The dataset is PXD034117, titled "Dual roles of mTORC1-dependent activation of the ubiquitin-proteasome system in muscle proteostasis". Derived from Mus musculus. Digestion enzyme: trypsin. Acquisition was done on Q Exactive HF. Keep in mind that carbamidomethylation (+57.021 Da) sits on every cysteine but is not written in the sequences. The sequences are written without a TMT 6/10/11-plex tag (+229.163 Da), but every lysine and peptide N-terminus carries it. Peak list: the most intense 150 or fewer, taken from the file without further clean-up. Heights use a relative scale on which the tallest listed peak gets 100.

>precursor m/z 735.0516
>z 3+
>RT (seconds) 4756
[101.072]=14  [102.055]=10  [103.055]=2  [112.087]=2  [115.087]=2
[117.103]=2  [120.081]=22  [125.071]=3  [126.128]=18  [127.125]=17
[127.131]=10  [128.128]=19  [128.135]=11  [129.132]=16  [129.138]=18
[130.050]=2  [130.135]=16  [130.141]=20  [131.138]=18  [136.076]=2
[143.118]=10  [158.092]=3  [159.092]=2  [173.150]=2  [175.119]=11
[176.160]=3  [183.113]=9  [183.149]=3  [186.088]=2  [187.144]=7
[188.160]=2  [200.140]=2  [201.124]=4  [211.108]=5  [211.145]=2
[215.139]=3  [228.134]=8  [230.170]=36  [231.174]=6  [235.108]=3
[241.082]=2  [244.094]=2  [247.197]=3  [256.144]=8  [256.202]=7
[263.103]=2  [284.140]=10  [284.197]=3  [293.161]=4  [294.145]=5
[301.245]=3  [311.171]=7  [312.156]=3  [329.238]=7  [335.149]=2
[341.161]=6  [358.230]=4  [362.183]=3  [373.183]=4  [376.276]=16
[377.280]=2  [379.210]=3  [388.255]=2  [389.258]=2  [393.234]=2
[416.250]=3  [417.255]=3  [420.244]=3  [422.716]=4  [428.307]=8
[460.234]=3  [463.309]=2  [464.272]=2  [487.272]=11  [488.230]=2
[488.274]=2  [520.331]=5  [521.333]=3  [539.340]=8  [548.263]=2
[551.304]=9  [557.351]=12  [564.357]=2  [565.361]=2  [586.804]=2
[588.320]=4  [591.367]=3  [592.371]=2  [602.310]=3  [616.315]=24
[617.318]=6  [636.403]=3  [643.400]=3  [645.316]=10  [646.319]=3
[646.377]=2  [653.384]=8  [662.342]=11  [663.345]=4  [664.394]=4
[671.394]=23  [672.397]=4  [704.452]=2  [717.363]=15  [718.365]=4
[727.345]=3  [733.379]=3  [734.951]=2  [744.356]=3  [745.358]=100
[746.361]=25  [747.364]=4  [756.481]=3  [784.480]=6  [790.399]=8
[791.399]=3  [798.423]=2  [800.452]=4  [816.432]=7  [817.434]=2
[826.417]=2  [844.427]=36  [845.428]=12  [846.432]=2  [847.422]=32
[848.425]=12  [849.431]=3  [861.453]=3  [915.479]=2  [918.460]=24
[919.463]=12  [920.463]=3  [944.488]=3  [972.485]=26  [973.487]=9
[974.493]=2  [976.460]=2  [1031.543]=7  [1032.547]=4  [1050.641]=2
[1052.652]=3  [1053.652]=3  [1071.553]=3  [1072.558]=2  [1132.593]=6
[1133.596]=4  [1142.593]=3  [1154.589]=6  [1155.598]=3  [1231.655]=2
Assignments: y1 +R = 175.12, y3 +GF = 379.21, y5 +PW = 662.34, y6 +A = 733.38, y7 +G = 790.40, y8 +G = 847.42, y9 +A = 918.46, y10 +L = 1031.54, y11 +T = 1132.59, y12 +V = 1231.66, b2 +GA = 358.23, b3 +E = 487.27, b4 +E = 616.32, b5 +E = 745.36, b6 +V = 844.43, b7 +Q = 972.49, b8 +V = 1071.55, y1-NH3 = 158.09, y3-NH3 = 362.18, y4-NH3 = 548.26, y5-NH3 = 645.32, b5-H2O = 727.35, b6-H2O = 826.42, b9-H2O = 1154.59, a4 = 588.32, a5 = 717.36, a6 = 816.43, a7 = 944.49, int. VT-H2O = 183.11, int. AGG = 186.09, int. TL-CO = 187.14, int. VQ-CO = 200.14, int. VT = 201.12, int. TL = 215.14, int. VQ = 228.13, int. PW-CO = 256.14, int. PW = 284.14, int. PWG = 341.16, int. PWGF = 488.23, immonium Q = 101.07, immonium E = 102.06, immonium R-NH3 = 112.09, immonium F = 120.08, immonium W = 159.09, whole tag = 230.17, reporter = 126.13, reporter = 127.13, reporter = 127.13, reporter = 128.13, reporter = 128.14, reporter = 129.13, reporter = 129.14, reporter = 130.14, reporter = 130.14, reporter = 131.14, whole tag+i = 231.17, b3+i = 488.27, b4+i = 617.32, y5-NH3+i = 646.32, y5+i = 663.35, a5+i = 718.37, b5+i = 746.36, b5+2i = 747.36, y7+i = 791.40, a6+i = 817.43, b6+i = 845.43, b6+2i = 846.43, y8+i = 848.43, y8+2i = 849.43, y9+i = 919.46, y9+2i = 920.46, b7+i = 973.49, b7+2i = 974.49, y10+i = 1032.55, b8+i = 1072.56, y11+i = 1133.60, b9-H2O+i = 1155.60
First choice: GAEEEVQVTLAGGAPWGFR, probability 99%
Modified residues: only the fixed ones
Molecular formula: C96[13C]4H152N25[15N]O30
Theoretical neutral mass: 2202.1272 Da
Explained intensity: 74%
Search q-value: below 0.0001
Protein: Synaptopodin 2-like protein (Synpo2l, Q8BWB1)
Organism: Mus musculus